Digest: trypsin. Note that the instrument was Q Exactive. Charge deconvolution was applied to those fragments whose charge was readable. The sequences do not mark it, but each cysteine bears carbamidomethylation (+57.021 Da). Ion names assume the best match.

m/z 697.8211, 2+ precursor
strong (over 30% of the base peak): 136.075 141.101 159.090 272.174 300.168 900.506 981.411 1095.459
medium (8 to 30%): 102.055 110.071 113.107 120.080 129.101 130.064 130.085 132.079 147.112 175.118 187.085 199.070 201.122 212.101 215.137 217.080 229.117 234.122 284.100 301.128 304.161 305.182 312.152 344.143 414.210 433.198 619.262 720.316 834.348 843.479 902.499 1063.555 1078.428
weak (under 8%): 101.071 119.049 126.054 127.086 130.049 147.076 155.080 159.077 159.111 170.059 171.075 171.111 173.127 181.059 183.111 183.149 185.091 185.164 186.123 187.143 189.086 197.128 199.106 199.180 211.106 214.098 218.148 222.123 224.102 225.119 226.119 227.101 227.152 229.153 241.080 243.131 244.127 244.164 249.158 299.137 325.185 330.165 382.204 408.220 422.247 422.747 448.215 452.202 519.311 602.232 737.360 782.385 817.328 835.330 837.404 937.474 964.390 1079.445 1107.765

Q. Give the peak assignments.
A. 175.118 -> y1, 304.161 -> y2, 433.198 -> y3, 619.262 -> y5, 720.316 -> y6, 834.348 -> y7, 981.411 -> y8, 1095.459 -> y9, 300.168 -> b2, 414.210 -> b3, 602.232 -> y5-NH3, 301.128 -> y5-H2O^2, 817.328 -> y7-NH3, 964.390 -> y8-NH3, 1078.428 -> y9-NH3, 272.174 -> a2, 102.055 -> imm E, 120.080 -> imm F, 159.090 -> imm W

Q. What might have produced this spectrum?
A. IWNFNTGEEER
ID confidence: 99%